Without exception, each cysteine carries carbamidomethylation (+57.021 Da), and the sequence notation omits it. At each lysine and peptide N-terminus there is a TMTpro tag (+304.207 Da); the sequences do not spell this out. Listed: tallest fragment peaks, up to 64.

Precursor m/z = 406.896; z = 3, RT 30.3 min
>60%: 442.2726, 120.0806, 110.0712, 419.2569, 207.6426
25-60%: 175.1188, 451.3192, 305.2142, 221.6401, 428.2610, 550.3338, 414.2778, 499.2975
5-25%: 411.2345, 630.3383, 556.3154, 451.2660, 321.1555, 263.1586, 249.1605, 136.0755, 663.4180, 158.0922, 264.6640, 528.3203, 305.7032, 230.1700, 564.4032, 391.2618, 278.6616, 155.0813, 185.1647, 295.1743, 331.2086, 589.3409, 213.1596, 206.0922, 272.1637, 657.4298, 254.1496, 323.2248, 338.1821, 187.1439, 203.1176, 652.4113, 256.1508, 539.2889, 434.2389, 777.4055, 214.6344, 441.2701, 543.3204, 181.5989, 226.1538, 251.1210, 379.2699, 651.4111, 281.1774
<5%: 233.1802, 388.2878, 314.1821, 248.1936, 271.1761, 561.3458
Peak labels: 175.1188 [y_1 +R]; 331.2086 [y_3 +GV]; 428.2610 [y_4 +P]; 214.6344 [y_4++]; 499.2975 [y_5 +A]; 630.3383 [y_6 +M]; 777.4055 [y_7 +F]; 442.2726 [b_1 +H]; 221.6401 [b_1++]; 589.3409 [b_2 +F]; 295.1743 [b_2++]; 158.0922 [y_1-NH3]; 314.1821 [y_3-NH3]; 411.2345 [y_4-NH3]; 414.2778 [a_1]; 561.3458 [a_2]; 155.0813 [int(PG)]; 254.1496 [int(PGV)]; 110.0712 [imm H]; 120.0806 [imm F]; 305.2142 [intact tag]
Leading candidate: HFMAPGVR
Probability correct: 0.99
Modifications: only the fixed ones; Elemental formula: C49[13C]7H88N14[15N]2O12S; Calculated mass: 1217.6664 Da; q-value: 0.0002; Neutral mass: 1217.666 Da; Order taken from the database: G6-V7

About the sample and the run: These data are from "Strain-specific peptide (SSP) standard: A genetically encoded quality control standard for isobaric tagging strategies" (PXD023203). organism=Mus musculus. Recorded for this sample: material: liver; mixed channels: liver from 8 mouse strains (129S1/SvImJ, A/J, C57BL/6J, CAST/EiJ, NOD/ShiLtJ, NZO/HlLtJ, PWK/PhJ, WSB/EiJ). Digested with trypsin. The spectra come from Orbitrap Eclipse, and fragmentation was by HCD.